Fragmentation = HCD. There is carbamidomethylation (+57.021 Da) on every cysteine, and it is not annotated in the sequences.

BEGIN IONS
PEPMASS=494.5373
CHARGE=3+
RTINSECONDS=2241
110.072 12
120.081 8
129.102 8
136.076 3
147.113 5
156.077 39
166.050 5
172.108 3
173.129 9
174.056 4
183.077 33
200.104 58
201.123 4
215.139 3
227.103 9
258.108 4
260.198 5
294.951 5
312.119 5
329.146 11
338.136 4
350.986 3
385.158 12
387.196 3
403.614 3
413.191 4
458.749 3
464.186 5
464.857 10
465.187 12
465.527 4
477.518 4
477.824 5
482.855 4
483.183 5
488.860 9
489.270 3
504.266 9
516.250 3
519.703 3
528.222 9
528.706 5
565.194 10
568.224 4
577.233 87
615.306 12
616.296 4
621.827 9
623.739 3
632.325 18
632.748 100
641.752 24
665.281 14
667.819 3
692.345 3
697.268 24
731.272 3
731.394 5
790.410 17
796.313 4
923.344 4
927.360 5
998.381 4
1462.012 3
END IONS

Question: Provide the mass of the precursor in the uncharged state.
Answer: First m/z − 1.00728, then × 3: 1480.590 Da.

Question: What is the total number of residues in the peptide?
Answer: It has 12 residues.

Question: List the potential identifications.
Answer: AQEPEMMHDAWH, secure, 99%

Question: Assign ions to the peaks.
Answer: [(156.077, "y1"), (413.191, "y3"), (528.222, "y4"), (665.281, "y5"), (927.360, "y7"), (464.186, "y7(2+)"), (528.706, "y8(2+)"), (577.233, "y9(2+)"), (385.158, "y9(3+)"), (641.752, "y10(2+)"), (200.104, "b2"), (329.146, "b3"), (519.703, "y8-H2O(2+)"), (568.224, "y9-H2O(2+)"), (632.748, "y10-H2O(2+)"), (697.268, "y11-NH3(2+)"), (183.077, "b2-NH3"), (312.119, "b3-NH3"), (172.108, "a2"), (488.860, "precursor-NH3(3+)"), (227.103, "int EP"), (258.108, "int QE"), (110.072, "immonium H")]